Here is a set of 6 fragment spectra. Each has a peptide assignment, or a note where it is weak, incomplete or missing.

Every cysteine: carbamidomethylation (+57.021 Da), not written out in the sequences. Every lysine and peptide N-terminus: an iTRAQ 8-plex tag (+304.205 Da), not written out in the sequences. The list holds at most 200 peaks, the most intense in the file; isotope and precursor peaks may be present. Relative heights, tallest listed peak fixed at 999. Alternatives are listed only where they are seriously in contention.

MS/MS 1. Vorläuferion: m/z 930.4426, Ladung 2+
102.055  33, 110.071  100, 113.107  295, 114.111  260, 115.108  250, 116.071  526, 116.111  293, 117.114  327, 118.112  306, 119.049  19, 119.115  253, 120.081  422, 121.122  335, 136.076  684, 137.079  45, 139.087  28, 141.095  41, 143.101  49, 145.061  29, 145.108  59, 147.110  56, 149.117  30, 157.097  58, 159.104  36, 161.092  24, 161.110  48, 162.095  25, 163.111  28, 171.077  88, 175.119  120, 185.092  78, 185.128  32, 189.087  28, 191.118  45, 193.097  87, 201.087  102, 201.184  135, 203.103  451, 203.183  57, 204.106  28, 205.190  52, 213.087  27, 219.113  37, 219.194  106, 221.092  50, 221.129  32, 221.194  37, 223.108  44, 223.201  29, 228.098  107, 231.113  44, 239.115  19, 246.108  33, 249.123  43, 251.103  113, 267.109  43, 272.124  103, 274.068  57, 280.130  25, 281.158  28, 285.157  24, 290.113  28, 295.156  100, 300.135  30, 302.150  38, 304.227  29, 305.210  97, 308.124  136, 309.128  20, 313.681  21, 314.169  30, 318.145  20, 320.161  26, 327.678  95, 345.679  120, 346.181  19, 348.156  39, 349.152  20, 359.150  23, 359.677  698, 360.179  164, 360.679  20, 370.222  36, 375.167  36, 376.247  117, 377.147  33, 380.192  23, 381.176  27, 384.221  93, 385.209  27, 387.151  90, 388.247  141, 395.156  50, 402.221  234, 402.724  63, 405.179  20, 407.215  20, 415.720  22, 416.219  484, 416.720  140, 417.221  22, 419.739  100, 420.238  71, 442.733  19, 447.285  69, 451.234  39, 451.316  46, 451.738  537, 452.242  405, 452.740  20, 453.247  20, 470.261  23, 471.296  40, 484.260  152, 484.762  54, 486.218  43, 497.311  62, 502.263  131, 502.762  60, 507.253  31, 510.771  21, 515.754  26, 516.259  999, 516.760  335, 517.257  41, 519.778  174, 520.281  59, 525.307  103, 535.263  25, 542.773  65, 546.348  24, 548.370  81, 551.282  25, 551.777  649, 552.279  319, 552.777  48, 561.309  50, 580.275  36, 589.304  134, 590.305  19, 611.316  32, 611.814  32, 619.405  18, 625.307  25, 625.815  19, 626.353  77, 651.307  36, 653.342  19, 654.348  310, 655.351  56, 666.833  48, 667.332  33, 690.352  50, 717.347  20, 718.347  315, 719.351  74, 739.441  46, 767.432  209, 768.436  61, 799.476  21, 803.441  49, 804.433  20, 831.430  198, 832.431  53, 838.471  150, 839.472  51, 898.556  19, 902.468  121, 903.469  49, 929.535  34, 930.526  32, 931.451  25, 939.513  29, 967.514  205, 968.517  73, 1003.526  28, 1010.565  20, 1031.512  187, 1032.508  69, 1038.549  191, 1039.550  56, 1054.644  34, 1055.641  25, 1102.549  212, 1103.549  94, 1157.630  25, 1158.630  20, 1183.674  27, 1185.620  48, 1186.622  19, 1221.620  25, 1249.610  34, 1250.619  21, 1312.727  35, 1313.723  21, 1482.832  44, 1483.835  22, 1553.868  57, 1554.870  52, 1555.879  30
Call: M[Oxidation]HEIAEAFTSGYSP - 0.99
Modifications: oxidation on M1 | Mass error: -0.4 ppm | Intensity explained: 46%
Interpreted peaks:
  102.055 imm E
  110.071 imm H
  113.107 reporter
  114.111 reporter
  115.108 reporter
  116.111 reporter
  117.114 reporter
  118.112 reporter
  119.115 reporter
  121.122 reporter
  136.076 imm Y
  137.079 imm Y iso1
  185.092 y2-H2O+
  203.103 y2+
  204.106 y2+ iso1
  228.098 internal-TSG-H2O
  246.108 internal-TSG
  272.124 internal-AEA
  290.113 internal-SGY-H2O
  302.150 internal-AFT-H2O
  305.210 cleaved tag
  308.124 internal-SGY
  309.128 internal-SGY iso1
  314.169 internal-EIA
  320.161 internal-AFT
  348.156 y3-H2O+
  380.192 internal-HEI
  385.209 internal-IAEA
  395.156 internal-SGYS
  405.179 y4-H2O+
  525.307 b2-CH4SO+
  542.773 b7-H2O++
  551.777 b7++
  552.279 b7++ iso1
  552.777 b7++ iso2
  561.309 a2+
  589.304 b2+
  590.305 b2+ iso1
  625.307 b8++
  654.348 b3-CH4SO+
  655.351 b3-CH4SO+ iso1
  666.833 b9-H2O++
  667.332 b9-H2O++ iso1
  690.352 a3+
  718.347 b3+
  719.351 b3+ iso1
  767.432 b4-CH4SO+
  768.436 b4-CH4SO+ iso1
  803.441 a4+
  831.430 b4+
  832.431 b4+ iso1
  838.471 b5-CH4SO+
  839.472 b5-CH4SO+ iso1
  902.468 b5+
  903.469 b5+ iso1
  967.514 b6-CH4SO+
  968.517 b6-CH4SO+ iso1
  1031.512 b6+
  1032.508 b6+ iso1
  1038.549 b7-CH4SO+
  1039.550 b7-CH4SO+ iso1
  1102.549 b7+
  1103.549 b7+ iso1
  1185.620 b8-CH4SO+
  1186.622 b8-CH4SO+ iso1
  1221.620 a8+
  1249.610 b8+
  1250.619 b8+ iso1

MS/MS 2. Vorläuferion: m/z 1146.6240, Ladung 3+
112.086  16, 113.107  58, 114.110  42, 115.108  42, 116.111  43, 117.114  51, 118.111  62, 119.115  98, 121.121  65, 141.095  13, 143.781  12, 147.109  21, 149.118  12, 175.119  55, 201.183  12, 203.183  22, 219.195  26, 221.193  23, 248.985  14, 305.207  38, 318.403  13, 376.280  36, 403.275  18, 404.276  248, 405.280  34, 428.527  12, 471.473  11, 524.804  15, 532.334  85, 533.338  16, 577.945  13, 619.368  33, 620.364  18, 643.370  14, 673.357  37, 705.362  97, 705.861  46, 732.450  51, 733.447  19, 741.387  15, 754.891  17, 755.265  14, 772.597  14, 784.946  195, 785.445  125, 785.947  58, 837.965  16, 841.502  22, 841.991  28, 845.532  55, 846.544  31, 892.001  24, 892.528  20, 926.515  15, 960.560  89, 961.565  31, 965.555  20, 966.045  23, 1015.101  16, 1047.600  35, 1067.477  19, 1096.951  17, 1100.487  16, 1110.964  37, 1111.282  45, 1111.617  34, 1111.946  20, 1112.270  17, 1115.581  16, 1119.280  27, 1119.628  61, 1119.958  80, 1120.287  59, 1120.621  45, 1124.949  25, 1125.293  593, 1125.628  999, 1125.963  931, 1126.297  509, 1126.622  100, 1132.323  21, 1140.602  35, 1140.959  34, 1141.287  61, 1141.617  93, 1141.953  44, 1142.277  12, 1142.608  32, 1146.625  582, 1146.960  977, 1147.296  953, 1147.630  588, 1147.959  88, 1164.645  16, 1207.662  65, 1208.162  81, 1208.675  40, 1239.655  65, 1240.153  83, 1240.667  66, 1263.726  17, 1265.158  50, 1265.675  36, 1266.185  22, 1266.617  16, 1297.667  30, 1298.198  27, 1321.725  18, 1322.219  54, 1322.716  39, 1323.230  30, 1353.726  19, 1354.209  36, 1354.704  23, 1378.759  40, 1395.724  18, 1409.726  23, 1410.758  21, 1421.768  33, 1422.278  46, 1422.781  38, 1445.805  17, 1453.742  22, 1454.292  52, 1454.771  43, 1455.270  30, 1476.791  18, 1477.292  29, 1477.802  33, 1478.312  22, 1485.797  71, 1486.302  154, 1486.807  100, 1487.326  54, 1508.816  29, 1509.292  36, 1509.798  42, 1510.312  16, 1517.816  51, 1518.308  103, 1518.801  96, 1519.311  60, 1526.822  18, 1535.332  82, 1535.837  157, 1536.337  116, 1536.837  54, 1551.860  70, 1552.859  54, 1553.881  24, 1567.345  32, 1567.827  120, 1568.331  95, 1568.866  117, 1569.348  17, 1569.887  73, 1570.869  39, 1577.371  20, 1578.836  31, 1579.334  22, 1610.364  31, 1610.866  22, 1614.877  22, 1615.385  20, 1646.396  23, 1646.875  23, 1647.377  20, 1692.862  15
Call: VQSLLDSSQM[Oxidation]VFTIPAGSITVAQTQALRR - 0.90
Modifications: oxidation on M10 | Mass error: -4.5 ppm | Intensity explained: 73%
Interpreted peaks:
  112.086 imm R-NH3
  113.107 reporter
  114.110 reporter
  115.108 reporter
  116.111 reporter
  117.114 reporter
  118.111 reporter
  119.115 reporter
  121.121 reporter
  175.119 y1+
  376.280 a1+
  404.276 b1+
  405.280 b1+ iso1
  532.334 b2+
  533.338 b2+ iso1
  619.368 b3+
  732.450 b4+
  733.447 b4+ iso1
  784.946 y15++
  785.445 y15++ iso1
  785.947 y15++ iso2
  841.502 y16++
  845.532 b5+
  892.001 y17++
  926.515 y8-NH3+
  960.560 b6+
  961.565 b6+ iso1
  965.555 y18++
  1015.101 y19++
  1047.600 b7+
  1125.293 parent-CH4SO+++
  1125.628 parent-CH4SO+++ iso1
  1125.963 parent-CH4SO+++ iso2
  1126.297 parent-CH4SO+++ iso3
  1140.602 parent-H2O+++
  1140.959 parent-NH3+++
  1141.287 parent-NH3+++ iso1
  1141.617 parent-NH3+++ iso2
  1141.953 parent-NH3+++ iso3
  1146.625 parent+++
  1146.960 parent+++ iso1
  1147.296 parent+++ iso2
  1147.630 parent+++ iso3
  1207.662 y23-CH4SO++
  1208.162 y23-CH4SO++ iso1
  1239.655 y23++
  1240.153 y23++ iso1
  1353.726 y25++
  1409.726 b10+
  1485.797 y28-CH4SO++
  1486.302 y28-CH4SO++ iso1
  1486.807 y28-CH4SO++ iso2
  1508.816 b11+
  1509.292 y28-NH3++
  1509.798 y28-NH3++ iso1
  1510.312 y28-NH3++ iso2
  1517.816 y28++
  1518.308 y28++ iso1
  1518.801 y28++ iso2
  1519.311 y28++ iso3
  1551.860 y15-NH3+
  1552.859 y15-NH3+ iso1
  1568.866 y15+

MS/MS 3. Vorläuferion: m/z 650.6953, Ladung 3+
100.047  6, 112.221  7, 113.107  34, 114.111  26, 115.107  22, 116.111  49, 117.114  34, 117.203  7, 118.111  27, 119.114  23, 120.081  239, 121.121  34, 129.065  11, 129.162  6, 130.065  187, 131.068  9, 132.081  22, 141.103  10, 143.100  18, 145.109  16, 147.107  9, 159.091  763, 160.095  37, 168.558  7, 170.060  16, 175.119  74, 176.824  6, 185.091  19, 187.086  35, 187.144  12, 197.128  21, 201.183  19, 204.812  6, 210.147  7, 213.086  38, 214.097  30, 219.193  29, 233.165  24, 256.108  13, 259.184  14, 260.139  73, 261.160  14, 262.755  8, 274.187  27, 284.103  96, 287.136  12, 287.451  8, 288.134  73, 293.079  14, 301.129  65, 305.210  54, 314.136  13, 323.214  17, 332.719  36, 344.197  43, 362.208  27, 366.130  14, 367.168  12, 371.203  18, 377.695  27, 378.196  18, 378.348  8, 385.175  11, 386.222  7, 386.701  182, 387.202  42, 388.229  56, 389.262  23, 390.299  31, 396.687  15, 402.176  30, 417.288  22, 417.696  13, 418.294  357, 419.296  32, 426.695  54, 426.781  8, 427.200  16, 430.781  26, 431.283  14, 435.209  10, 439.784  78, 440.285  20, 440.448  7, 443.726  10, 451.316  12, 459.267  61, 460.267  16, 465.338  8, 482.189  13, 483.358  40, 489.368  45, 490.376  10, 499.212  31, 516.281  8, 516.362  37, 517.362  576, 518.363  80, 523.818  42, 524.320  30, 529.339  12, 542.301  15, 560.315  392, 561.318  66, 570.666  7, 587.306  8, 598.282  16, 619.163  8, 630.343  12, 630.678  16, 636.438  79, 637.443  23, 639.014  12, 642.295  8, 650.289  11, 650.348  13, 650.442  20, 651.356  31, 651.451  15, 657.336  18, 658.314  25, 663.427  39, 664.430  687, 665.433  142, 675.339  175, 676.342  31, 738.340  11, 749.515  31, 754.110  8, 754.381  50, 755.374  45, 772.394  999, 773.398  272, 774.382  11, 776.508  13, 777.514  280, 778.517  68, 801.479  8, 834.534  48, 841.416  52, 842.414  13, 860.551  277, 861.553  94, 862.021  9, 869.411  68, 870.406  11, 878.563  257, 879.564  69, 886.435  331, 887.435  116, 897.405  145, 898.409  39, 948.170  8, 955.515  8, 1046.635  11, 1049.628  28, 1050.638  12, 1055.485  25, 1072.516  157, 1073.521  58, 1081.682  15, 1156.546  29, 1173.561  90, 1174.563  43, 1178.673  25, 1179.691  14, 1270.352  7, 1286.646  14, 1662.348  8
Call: LVFITWNPDTANVR - 0.99
Modifications: only the fixed ones | Mass error: -1.9 ppm | Intensity explained: 79%
Interpreted peaks:
  113.107 reporter
  114.111 reporter
  115.107 reporter
  116.111 reporter
  117.114 reporter
  118.111 reporter
  119.114 reporter
  121.121 reporter
  159.091 imm W
  160.095 imm W iso1
  175.119 y1+
  185.091 internal-PD-CO
  213.086 internal-PD
  233.165 internal-FI-CO
  260.139 internal-TW-CO
  261.160 internal-FI
  274.187 y2+
  287.136 internal-TAN
  288.134 internal-TW
  301.129 internal-WN
  305.210 cleaved tag
  314.136 internal-PDT
  344.197 internal-FIT-H2O
  362.208 internal-FIT
  371.203 y3-NH3+
  377.695 y7-H2O++
  378.196 y7-H2O++ iso1
  386.701 y7++
  387.202 y7++ iso1
  388.229 y3+
  390.299 a1+
  402.176 internal-TWN
  418.294 b1+
  419.296 b1+ iso1
  435.209 y8-NH3++
  443.726 y8++
  459.267 y4+
  460.267 y4+ iso1
  489.368 a2+
  490.376 a2+ iso1
  499.212 internal-PDTAN
  517.362 b2+
  518.363 b2+ iso1
  542.301 y5-H2O+
  560.315 y5+
  561.318 y5+ iso1
  598.282 internal-PDTANV
  636.438 a3+
  637.443 a3+ iso1
  657.336 y6-H2O+
  658.314 y6-NH3+
  664.430 b3+
  665.433 b3+ iso1
  675.339 y6+
  676.342 y6+ iso1
  754.381 y7-H2O+
  755.374 y7-NH3+
  772.394 y7+
  773.398 y7+ iso1
  777.514 b4+
  778.517 b4+ iso1
  860.551 b5-H2O+
  861.553 b5-H2O+ iso1
  869.411 y8-NH3+
  878.563 b5+
  879.564 b5+ iso1
  886.435 y8+
  887.435 y8+ iso1
  1046.635 b6-H2O+
  1055.485 y9-NH3+
  1072.516 y9+
  1073.521 y9+ iso1
  1156.546 y10-NH3+
  1173.561 y10+
  1174.563 y10+ iso1
  1178.673 b7+
  1286.646 y11+

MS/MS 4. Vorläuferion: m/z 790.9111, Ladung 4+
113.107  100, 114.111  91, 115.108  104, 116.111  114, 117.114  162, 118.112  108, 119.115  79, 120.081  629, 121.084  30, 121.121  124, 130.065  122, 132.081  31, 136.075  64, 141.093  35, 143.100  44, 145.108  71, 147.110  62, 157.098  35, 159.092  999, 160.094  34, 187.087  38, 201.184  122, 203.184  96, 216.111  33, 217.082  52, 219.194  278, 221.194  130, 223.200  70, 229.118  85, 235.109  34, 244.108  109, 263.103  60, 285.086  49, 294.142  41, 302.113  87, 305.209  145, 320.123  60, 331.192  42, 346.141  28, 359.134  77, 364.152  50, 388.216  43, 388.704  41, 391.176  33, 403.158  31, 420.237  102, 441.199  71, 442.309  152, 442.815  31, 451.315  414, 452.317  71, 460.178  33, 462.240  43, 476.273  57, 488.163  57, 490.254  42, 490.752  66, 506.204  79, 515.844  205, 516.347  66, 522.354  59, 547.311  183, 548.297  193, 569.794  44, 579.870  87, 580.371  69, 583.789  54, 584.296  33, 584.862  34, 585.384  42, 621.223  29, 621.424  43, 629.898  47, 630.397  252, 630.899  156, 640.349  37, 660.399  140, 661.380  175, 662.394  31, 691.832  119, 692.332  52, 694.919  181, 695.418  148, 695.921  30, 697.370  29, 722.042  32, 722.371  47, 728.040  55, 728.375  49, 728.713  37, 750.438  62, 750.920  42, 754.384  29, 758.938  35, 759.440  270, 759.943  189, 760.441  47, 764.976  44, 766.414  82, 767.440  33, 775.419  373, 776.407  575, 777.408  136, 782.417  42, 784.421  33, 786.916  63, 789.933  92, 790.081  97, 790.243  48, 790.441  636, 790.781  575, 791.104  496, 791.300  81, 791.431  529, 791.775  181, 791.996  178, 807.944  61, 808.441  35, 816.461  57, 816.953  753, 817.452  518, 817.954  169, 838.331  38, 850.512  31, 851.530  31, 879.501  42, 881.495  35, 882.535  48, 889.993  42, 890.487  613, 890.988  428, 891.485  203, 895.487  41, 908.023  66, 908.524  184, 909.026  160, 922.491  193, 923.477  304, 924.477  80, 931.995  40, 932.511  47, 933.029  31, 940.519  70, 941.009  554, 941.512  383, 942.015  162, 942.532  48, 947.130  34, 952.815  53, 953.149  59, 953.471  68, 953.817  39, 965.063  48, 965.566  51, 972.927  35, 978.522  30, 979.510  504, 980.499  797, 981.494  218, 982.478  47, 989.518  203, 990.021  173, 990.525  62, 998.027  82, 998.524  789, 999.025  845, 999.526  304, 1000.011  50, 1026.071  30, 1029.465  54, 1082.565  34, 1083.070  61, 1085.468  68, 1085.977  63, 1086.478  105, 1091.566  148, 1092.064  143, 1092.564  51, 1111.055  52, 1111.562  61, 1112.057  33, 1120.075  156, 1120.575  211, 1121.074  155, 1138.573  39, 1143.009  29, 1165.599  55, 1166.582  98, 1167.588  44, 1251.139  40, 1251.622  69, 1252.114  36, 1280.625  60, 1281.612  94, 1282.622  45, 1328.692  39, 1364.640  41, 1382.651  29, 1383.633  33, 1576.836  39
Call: NGAIDFGWDTFDEETQFKK - 0.99
Modifications: only the fixed ones | Mass error: -4.1 ppm | Intensity explained: 56%
Interpreted peaks:
  113.107 reporter
  114.111 reporter
  115.108 reporter
  116.111 reporter
  117.114 reporter
  118.112 reporter
  119.115 reporter
  121.121 reporter
  159.092 imm W
  160.094 imm W iso1
  216.111 internal-GW-CO
  217.082 internal-DT
  229.118 internal-ID
  235.109 internal-DF-CO
  244.108 internal-GW
  263.103 internal-DF
  302.113 internal-WD
  305.209 cleaved tag
  320.123 internal-DFG
  359.134 internal-GWD
  391.176 internal-FGW
  403.158 internal-WDT
  442.309 y2++
  442.815 y2++ iso1
  451.315 y1+
  452.317 y1+ iso1
  460.178 internal-GWDT
  476.273 b2+
  506.204 internal-DFGW
  515.844 y3++
  516.347 y3++ iso1
  547.311 b3+
  579.870 y4++
  580.371 internal-FK
  630.397 y5++
  630.899 y5++ iso1
  660.399 b4+
  694.919 y6++
  695.418 y6++ iso1
  695.921 y6++ iso2
  728.040 y12+++
  728.375 y12+++ iso1
  728.713 y12+++ iso2
  750.438 y7-H2O++
  750.920 y7-NH3++
  759.440 y7++
  759.943 y7++ iso1
  760.441 y7++ iso2
  775.419 b5+
  807.944 y8-H2O++
  808.441 y8-H2O++ iso1
  816.953 y8++
  817.452 y8++ iso1
  817.954 y8++ iso2
  890.487 y9++
  890.988 y9++ iso1
  891.485 y9++ iso2
  922.491 b6+
  931.995 y10-H2O++
  941.009 y10++
  941.512 y10++ iso1
  942.015 y10++ iso2
  979.510 b7+
  989.518 y11-H2O++
  990.021 y11-H2O++ iso1
  990.525 y11-H2O++ iso2
  998.524 y11++
  999.025 y11++ iso1
  999.526 y11++ iso2
  1082.565 y12-H2O++
  1083.070 y12-H2O++ iso1
  1091.566 y12++
  1092.064 y12++ iso1
  1092.564 y12++ iso2
  1111.055 y13-H2O++
  1111.562 y13-H2O++ iso1
  1112.057 y13-H2O++ iso2
  1120.075 y13++
  1120.575 y13++ iso1
  1121.074 y13++ iso2
  1165.599 b8+
  1280.625 b9+
  1364.640 b10-NH3+

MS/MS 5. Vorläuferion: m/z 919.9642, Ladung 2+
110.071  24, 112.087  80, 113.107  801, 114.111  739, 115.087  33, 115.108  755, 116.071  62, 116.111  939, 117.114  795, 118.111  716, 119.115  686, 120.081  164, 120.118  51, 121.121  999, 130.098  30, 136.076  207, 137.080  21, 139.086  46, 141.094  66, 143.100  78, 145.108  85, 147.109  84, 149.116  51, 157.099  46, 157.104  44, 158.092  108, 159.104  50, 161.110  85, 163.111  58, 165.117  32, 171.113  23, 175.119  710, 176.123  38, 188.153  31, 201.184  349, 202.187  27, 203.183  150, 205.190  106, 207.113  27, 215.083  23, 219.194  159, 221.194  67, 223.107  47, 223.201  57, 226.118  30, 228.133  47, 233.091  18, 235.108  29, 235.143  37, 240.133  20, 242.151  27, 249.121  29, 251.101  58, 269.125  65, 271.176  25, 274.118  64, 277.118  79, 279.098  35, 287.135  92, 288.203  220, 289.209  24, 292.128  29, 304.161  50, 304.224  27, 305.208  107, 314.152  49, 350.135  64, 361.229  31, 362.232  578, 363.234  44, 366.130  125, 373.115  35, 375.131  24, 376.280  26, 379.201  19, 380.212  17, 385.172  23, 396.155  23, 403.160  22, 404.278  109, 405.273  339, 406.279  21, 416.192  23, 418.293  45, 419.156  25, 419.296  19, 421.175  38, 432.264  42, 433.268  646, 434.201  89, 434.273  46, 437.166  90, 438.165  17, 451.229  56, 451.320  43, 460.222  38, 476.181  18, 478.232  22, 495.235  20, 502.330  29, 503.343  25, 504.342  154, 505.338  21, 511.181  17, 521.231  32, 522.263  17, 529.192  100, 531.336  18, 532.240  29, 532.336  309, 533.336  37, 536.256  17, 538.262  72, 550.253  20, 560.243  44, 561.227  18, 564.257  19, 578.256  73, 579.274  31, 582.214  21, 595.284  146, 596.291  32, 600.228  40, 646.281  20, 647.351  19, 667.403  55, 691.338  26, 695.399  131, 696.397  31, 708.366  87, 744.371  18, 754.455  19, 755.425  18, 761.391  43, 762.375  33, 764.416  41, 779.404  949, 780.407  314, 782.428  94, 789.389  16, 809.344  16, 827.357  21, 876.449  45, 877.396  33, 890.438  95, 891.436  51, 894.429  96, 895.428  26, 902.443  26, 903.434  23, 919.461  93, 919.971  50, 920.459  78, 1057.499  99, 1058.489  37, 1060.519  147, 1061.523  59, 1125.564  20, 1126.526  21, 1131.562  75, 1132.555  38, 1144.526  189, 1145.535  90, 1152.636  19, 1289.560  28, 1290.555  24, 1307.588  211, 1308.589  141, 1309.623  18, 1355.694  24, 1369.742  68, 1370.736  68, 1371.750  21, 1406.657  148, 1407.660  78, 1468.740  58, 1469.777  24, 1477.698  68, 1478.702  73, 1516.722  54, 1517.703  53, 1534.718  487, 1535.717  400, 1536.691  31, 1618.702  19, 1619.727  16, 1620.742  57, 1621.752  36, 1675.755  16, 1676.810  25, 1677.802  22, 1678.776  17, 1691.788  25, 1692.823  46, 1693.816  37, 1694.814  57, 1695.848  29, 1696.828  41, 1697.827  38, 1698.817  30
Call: GAVYSYDAIGSFER - 0.99
Modifications: only the fixed ones | Mass error: -0.8 ppm | Intensity explained: 70%
Interpreted peaks:
  112.087 imm R-NH3
  113.107 reporter
  114.111 reporter
  115.108 reporter
  116.111 reporter
  117.114 reporter
  118.111 reporter
  119.115 reporter
  120.118 reporter
  121.121 reporter
  136.076 imm Y
  137.080 imm Y iso1
  158.092 y1-NH3+
  171.113 internal-AV
  175.119 y1+
  176.123 y1+ iso1
  207.113 internal-SF-CO
  223.107 internal-YS-CO
  233.091 internal-YS-H2O
  235.108 internal-SF
  242.151 internal-AIG
  249.121 internal-FE-CO
  251.101 internal-YS
  274.118 internal-GSF-H2O
  277.118 internal-FE
  279.098 internal-YD
  287.135 y2-NH3+
  292.128 internal-GSF
  304.161 y2+
  350.135 internal-YDA
  362.232 b1+
  363.234 b1+ iso1
  366.130 internal-SYD
  405.273 a2+
  406.279 a2+ iso1
  433.268 b2+
  434.201 y3-NH3+
  434.273 b2+ iso1
  437.166 internal-SYDA
  438.165 internal-SYDA iso1
  451.229 y3+
  504.342 a3+
  521.231 y4-NH3+
  529.192 internal-YSYD
  532.336 b3+
  533.336 b3+ iso1
  538.262 y4+
  564.257 y10-NH3++
  578.256 y5-NH3+
  595.284 y5+
  596.291 y5+ iso1
  667.403 a4+
  691.338 y6-NH3+
  695.399 b4+
  696.397 b4+ iso1
  708.366 y6+
  761.391 y7-H2O+
  762.375 y7-NH3+
  764.416 b5-H2O+
  779.404 y7+
  780.407 y7+ iso1
  782.428 b5+
  877.396 y8-NH3+
  894.429 y8+
  895.428 y8+ iso1
  1057.499 y9+
  1060.519 b7+
  1061.523 b7+ iso1
  1126.526 y10-H2O+
  1131.562 b8+
  1144.526 y10+
  1145.535 y10+ iso1
  1307.588 y11+
  1308.589 y11+ iso1
  1406.657 y12+
  1407.660 y12+ iso1
  1477.698 y13+
  1478.702 y13+ iso1

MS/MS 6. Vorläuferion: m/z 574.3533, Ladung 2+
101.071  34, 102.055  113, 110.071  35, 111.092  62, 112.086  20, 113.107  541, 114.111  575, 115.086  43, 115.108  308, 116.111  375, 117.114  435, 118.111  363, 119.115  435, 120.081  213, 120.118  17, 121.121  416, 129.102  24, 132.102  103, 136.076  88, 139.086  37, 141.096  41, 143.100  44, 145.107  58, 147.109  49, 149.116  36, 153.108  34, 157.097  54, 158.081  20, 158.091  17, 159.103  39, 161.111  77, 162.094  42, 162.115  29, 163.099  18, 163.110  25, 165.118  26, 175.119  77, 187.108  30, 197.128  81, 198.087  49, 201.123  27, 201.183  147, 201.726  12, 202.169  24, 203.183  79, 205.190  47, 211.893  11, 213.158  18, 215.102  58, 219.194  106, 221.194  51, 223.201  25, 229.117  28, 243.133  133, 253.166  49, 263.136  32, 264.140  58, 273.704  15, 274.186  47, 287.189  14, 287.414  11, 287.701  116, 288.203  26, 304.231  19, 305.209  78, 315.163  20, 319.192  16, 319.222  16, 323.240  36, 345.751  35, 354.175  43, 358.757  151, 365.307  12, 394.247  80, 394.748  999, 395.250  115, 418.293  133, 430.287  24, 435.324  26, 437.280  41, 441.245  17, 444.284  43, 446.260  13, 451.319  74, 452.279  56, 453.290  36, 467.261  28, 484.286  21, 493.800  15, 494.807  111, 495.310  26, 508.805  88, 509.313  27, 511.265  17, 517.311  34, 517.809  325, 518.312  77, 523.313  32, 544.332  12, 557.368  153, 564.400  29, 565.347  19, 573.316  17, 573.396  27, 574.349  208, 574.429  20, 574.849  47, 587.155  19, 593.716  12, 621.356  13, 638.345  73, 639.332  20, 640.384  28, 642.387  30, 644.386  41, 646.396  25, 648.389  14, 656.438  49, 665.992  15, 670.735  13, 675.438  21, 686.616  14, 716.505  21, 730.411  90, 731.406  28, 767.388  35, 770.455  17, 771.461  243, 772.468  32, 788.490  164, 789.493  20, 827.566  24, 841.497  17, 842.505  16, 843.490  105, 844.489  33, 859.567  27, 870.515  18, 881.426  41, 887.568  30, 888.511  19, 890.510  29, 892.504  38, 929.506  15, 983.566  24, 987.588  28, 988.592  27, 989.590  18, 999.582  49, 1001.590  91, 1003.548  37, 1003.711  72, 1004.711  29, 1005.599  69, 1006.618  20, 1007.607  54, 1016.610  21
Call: LRVDVEL - 0.35; alternatively other - 0.65
Interpreted peaks:
  102.055 imm E
  112.086 imm R-NH3
  113.107 reporter
  114.111 reporter
  115.108 reporter
  116.111 reporter
  117.114 reporter
  118.111 reporter
  119.115 reporter
  120.118 reporter
  121.121 reporter
  132.102 y1+
  243.133 y2-H2O+
  394.748 b4++
  395.250 b4++ iso1
  418.293 b1+
  444.284 b5++
  508.805 b6++
  557.368 b2-NH3+
  565.347 parent-H2O++
  574.349 parent++
  574.849 parent++ iso1
  656.438 b3-NH3+
  730.411 y6+
  771.461 b4-NH3+
  772.468 b4-NH3+ iso1
  788.490 b4+
  789.493 b4+ iso1
  859.567 a5+
  887.568 b5+
  999.582 b6-NH3+
  1016.610 b6+

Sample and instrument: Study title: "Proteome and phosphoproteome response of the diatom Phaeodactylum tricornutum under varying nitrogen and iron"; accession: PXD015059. The analysed material came from Phaeodactylum tricornutum. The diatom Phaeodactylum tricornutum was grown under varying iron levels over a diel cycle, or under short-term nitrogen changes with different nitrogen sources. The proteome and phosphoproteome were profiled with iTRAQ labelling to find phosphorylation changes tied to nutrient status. Enzyme: trypsin. Data acquired on LTQ Orbitrap Velos.